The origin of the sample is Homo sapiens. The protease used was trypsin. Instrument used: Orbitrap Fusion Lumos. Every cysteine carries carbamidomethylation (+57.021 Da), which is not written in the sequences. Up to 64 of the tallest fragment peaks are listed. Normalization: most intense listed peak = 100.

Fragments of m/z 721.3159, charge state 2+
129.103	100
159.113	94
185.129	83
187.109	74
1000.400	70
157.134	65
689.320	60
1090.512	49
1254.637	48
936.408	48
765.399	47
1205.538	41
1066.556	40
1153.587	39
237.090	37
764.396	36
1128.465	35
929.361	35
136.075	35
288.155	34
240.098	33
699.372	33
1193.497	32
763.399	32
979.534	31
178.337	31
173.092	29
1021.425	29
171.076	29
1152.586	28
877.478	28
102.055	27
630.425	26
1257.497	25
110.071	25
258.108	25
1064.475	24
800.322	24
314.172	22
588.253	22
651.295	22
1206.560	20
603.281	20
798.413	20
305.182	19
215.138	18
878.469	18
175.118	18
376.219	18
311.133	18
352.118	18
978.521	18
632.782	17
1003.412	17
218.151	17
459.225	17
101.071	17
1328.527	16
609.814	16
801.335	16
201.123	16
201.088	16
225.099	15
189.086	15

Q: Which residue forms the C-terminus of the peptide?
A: Alanine [A].

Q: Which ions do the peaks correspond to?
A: y2 at 237.090, y3 at 352.118, y6 at 800.322, y7 at 929.361, y8 at 1000.400, y9 at 1128.465, y10 at 1257.497, y11 at 1328.527, b2 at 185.129, b3 at 314.172, b7 at 798.413, b9 at 1090.512, b10 at 1205.538, b10++ at 603.281, y2-CH4SO at 173.092, y8-CH4SO at 936.408, y10-CH4SO at 1193.497, a2 at 157.134, precursor-CH4SO++ at 689.320, imm(Q) at 101.071, imm(E) at 102.055, imm(Y) at 136.075

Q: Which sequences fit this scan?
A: {"LAEQAERYEDM(ox)A": 0.99}

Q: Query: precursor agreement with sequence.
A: A theoretical m/z of 721.3168 puts the error at -1.3 ppm.

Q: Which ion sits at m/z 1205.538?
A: m/z 1205.538 is b10: the first 10 residues (LAEQAERYED), charge 1+.

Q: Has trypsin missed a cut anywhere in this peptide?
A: 1, C-terminal to R7.

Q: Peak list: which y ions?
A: y2, y3, y6, y7, y8, y9, y10 and y11.